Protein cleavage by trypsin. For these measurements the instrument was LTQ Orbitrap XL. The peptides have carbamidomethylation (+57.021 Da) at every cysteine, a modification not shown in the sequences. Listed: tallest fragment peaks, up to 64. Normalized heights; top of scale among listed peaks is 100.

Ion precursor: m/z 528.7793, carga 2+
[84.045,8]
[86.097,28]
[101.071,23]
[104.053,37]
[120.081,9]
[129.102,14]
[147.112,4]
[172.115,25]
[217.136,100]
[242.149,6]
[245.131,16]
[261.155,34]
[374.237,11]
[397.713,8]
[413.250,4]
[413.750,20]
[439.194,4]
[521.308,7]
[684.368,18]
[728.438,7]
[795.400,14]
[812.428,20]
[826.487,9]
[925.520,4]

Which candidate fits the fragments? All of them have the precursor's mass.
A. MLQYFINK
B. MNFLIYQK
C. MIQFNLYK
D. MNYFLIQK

Option A. Matched b and y ions per candidate: 8 for A, 2 for B, 5 for C and 2 for D.

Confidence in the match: 99%
Annotated peaks:
m/z 84.045: Q-NH3 immonium
m/z 86.097: L/I immonium
m/z 101.071: Q immonium
m/z 104.053: M immonium
m/z 120.081: F immonium
m/z 129.102: y1-H2O
m/z 147.112: y1
m/z 217.136: a2
m/z 242.149: internal LQ
m/z 245.131: b2
m/z 261.155: y2
m/z 374.237: y3
m/z 439.194: internal QYF
m/z 521.308: y4
m/z 684.368: y5
m/z 795.400: y6-NH3
m/z 812.428: y6
m/z 925.520: y7